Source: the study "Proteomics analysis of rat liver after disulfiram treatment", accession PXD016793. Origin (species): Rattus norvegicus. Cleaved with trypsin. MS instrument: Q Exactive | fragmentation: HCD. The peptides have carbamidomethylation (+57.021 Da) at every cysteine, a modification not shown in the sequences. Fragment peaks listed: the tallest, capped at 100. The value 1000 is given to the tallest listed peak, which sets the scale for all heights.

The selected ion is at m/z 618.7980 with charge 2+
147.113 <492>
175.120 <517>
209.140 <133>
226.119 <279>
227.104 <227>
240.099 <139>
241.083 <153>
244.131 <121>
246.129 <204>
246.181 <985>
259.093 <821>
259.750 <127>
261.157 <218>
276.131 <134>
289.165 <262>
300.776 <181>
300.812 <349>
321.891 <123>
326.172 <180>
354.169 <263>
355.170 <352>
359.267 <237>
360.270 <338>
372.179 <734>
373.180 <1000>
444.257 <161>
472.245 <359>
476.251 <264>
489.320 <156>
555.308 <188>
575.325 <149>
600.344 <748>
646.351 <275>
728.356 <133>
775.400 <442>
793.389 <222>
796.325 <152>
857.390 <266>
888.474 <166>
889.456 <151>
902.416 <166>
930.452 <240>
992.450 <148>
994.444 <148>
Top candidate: TSCIEAVSQNK
Certainty: firm, 99%
Modified residues: only the fixed ones; Chemical formula: C49H85N15O20S; Calculated monoisotopic mass: 1235.5816 Da; Mass error: -0.1 ppm; Explained intensity: 16%; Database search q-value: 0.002; Stretches of unproven order: T1-C3, S8-Q9
Assignments:
y(1)+: 147.113
y(7)+: 775.400
y(6)+: 646.351
y(4)+: 476.251
y(2)+: 261.157
y(8)+: 888.474
y(5)+: 575.325
y(2)-NH3+: 244.131